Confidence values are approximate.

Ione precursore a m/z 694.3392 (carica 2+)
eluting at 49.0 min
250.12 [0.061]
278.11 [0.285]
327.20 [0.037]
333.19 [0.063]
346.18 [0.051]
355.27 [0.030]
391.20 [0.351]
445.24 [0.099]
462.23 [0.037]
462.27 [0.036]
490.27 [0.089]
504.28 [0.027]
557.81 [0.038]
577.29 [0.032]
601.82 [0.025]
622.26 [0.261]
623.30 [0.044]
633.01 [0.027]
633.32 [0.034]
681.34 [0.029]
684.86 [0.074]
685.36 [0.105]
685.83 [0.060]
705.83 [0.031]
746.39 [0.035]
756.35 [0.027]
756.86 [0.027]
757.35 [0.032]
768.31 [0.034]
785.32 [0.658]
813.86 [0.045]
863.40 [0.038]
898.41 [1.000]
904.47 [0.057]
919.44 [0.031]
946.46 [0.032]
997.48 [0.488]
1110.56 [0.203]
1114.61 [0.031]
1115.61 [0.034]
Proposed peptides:
#1 YNLVLYC[Carbamidomethyl]ESAR (confidence 95%)
#2 YNLVIYC[Carbamidomethyl]ESAR (confidence 5%)
Leucine and isoleucine cannot be told apart here.
PTMs: carbamidomethylation on C7; Explained intensity: 76%; Cleavages seen: 7 of 10; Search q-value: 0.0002; Neutral mass: 1386.664 Da
Peaks accounted for, assuming the first:
250.12  a2
278.11  b2
327.20  int NLV
333.19  y3
391.20  b3
462.23  y4
462.27  a4
490.27  b4
622.26  y5
785.32  y6
898.41  y7
997.48  y8
1110.56  y9

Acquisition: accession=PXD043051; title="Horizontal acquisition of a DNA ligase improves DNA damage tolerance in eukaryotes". Biological source: Adineta vaga. Conditions of this sample: material: whole animal soluble protein extract. Proteolysis was carried out with trypsin. Recorded on timsTOF Pro.